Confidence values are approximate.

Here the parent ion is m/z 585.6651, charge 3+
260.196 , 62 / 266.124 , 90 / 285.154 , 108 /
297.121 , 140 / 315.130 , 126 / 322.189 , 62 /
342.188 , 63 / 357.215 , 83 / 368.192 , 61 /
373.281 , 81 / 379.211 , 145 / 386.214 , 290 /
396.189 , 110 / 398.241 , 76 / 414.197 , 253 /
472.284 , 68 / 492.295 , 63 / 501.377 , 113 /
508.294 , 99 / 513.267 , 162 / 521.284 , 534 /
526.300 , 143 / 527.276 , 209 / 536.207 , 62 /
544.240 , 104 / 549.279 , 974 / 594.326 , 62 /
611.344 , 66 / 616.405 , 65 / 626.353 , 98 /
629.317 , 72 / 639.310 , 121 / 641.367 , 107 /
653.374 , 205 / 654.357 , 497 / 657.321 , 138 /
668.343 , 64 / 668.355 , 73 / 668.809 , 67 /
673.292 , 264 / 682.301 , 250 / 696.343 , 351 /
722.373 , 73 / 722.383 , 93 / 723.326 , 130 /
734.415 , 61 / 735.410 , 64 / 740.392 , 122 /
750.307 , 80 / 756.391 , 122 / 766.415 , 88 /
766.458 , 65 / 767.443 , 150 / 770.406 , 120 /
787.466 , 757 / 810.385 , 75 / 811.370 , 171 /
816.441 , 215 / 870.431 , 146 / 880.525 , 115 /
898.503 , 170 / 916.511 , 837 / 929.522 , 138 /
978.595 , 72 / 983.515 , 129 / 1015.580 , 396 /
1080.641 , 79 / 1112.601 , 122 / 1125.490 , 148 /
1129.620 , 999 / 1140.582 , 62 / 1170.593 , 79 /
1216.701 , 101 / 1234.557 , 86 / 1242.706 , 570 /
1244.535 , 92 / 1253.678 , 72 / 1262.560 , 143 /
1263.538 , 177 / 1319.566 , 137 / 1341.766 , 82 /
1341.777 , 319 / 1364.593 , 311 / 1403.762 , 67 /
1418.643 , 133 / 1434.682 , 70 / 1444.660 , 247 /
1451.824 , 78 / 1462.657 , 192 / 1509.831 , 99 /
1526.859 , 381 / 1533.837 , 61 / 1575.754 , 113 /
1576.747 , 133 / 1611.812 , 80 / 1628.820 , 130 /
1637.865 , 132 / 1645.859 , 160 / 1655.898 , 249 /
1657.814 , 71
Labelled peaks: 260.196 = y2; 373.281 = y3; 501.377 = y4; 616.405 = y5; 787.466 = y7; 916.511 = y8; 1015.580 = y9; 508.294 = y9²⁺; 1129.620 = y10; 1242.706 = y11; 1341.777 = y12; 1526.859 = y14; 1655.898 = y15; 414.197 = b4; 513.267 = b5; 626.353 = b6; 740.392 = b7; 357.215 = y6-NH3²⁺; 898.503 = y8-H2O; 1112.601 = y10-NH3; 1451.824 = y13-H2O; 1509.831 = y14-NH3; 396.189 = b4-H2O; 722.383 = b7-H2O; 285.154 = internal GQV; 297.121 = internal EGQ-H2O; 315.130 = internal EGQ; 398.241 = internal GQVI
Proposed sequence: VEGQVINVEGNDKILK
Probability: 99%
Not ruled out: -
Modified residues: none
Chemical formula: C76H131N21O26
Matched intensity: 39%
Precursor neutral mass: 1753.973 Da

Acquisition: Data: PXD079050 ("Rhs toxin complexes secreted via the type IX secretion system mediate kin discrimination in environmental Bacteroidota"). The sample was sourced from Chryseobacterium nematophagum. Sample details: material: culture supernatant (secreted proteins); genotype: wild type; time: overnight culture; extract: TCA precipitation. The sample was digested using trypsin. The instrument in this experiment was timsTOF HT.